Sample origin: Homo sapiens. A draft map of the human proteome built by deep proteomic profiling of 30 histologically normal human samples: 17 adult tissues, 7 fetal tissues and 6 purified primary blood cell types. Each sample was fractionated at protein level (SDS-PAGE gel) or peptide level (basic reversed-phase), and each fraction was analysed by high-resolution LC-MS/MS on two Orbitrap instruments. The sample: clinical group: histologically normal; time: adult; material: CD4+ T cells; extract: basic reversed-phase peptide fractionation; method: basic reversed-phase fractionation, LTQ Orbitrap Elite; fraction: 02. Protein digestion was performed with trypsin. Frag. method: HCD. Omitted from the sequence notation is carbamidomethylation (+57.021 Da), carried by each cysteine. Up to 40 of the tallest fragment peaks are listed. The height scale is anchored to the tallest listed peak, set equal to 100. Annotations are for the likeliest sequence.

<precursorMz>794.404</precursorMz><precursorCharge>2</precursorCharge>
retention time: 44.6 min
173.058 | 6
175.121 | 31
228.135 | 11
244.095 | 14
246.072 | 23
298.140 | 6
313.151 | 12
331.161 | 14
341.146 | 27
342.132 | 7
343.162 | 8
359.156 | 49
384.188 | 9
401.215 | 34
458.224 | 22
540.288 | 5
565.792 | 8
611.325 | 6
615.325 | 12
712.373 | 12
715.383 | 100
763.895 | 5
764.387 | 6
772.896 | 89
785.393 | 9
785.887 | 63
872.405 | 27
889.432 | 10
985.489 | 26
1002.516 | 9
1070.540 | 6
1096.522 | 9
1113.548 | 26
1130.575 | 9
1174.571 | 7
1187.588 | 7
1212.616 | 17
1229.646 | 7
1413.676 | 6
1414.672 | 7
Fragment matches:
- 715.383: y(12)++
- 785.887: prec-NH3++
- 359.156: b(3)+
- 401.215: y(3)+
- 175.121: y(1)+
- 872.405: y(7)-NH3+
- 341.146: b(3)-H2O+
- 985.489: y(8)-NH3+
- 1113.548: y(9)-NH3+
- 246.072: b(2)+
- 458.224: b(4)+
- 1212.616: y(10)-NH3+
- 331.161: a(3)+
- 712.373: y(6)-NH3+
- 615.325: y(10)++
- 228.135: int(VQ)
- 889.432: y(7)+
- 1130.575: y(9)+
- 785.393: prec-H2O++
- 1002.516: y(8)+
- 384.188: y(3)-NH3+
- 565.792: y(9)++
- 1229.646: y(10)+
- 1414.672: b(12)+ iso1
- 1187.588: b(10)+
- 1413.676: b(12)+
- 611.325: y(5)-NH3+
- 540.288: y(4)-NH3+
Top candidate: [Carbamyl]-DSIVQLCTARPER
Confidence: 90%
Competing matches: nothing close
Mods: carbamylation on the N-terminus
Formula: C64H110N22O23S
Share of listed intensity explained: 77%
Bond coverage: 8 of 12
Measured neutral mass: 1586.793 Da
Order taken from the database: C7-R10, P11-E12